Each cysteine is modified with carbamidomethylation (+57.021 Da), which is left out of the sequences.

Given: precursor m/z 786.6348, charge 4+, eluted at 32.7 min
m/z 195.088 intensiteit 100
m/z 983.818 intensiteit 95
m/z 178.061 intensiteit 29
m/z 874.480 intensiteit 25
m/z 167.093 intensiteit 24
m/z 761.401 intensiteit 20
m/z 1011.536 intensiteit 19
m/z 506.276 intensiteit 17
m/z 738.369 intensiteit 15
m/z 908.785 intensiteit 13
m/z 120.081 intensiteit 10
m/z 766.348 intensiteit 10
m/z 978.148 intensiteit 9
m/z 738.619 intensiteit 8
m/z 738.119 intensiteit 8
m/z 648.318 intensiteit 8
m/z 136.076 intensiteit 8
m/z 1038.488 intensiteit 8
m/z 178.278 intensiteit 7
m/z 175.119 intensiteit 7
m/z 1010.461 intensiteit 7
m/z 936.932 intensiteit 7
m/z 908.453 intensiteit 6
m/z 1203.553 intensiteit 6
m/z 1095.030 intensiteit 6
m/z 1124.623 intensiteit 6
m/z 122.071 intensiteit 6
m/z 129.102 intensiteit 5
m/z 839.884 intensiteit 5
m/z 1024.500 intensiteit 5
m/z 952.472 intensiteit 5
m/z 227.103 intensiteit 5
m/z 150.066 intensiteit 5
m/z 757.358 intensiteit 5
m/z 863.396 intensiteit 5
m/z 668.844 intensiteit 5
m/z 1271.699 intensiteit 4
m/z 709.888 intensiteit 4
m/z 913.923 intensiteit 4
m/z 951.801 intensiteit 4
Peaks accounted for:
175.119: y1
648.318: y5
761.401: y6
874.480: y7
1011.536: y8
506.276: y8^2
1124.623: y9
1271.699: y10
709.888: y11^2
908.453: y22^3
983.818: y24^3
738.119: y24^4
195.088: b2
863.396: b15^2
936.932: b16^2
1010.461: b17^2
757.358: b19^3
167.093: a2
227.103: internal PE
120.081: F immonium
738.369: y24^4+i
738.619: y24^4+2i
908.785: y22^3+i
Peptide call: GHPEFSTNRQQDAQEFFLHLINMVER
Probability correct: 90%
Modified residues: none
Elemental formula: C138H207N41O42S
Mass error: +1.8 ppm
Intensity explained: 77%
Taxon: Mus musculus
Neutral mass: 3142.510 Da
Order taken from the database: G1-H2, P3-E4, F5-E15, N22-E25

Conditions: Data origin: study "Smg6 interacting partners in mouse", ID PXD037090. The sample derives from Mus musculus. Experimental condition: material: chromatoid body from testis; genotype: control (Smg6 floxed, Ngn3-Cre negative); extract: DDX4 immunoprecipitation (chromatoid body isolation). The protease here was trypsin. Recorded with HCD fragmentation (instrument: LTQ Orbitrap Elite).